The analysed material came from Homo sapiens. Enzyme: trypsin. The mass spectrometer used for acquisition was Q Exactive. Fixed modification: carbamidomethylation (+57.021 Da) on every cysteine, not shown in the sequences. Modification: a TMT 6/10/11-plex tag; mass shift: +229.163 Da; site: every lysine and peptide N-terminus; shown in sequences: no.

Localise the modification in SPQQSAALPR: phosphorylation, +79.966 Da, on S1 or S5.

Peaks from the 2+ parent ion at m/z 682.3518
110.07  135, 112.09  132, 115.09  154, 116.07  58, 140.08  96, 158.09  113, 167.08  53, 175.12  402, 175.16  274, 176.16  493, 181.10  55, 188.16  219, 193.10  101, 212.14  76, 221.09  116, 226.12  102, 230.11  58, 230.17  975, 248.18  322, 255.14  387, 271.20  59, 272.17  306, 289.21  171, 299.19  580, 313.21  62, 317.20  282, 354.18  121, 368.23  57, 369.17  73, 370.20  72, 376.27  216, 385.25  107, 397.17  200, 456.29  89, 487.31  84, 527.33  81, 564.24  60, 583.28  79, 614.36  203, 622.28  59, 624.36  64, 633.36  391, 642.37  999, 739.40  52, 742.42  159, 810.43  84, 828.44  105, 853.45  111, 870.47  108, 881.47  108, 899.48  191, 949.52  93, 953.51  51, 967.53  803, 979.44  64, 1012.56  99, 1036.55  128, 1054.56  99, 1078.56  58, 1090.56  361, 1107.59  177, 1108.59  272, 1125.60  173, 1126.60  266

Agreement with b1 at 397.17, y6 at 614.36 and y9 at 967.53 is found for S1 but not for S5. The site turns out to be S1: S[Phospho]PQQSAALPR.

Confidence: 0.99
Ion assignments:
112.09: imm R-NH3
158.09: y1-NH3
175.12: y1
230.11: internal SAA
230.17: cleaved tag
255.14: y2-NH3
272.17: y2
354.18: internal PQQ
368.23: y3-NH3
369.17: a1
385.25: y3
397.17: b1
456.29: y4
527.33: y5
583.28: internal PQQSAA
614.36: y6
622.28: b3
633.36: precursor-H3PO4++
739.40: b5-H3PO4
742.42: y7
810.43: b6-H3PO4
853.45: y8-NH3
870.47: y8
881.47: b7-H3PO4
949.52: y9-H2O
967.53: y9
979.44: b7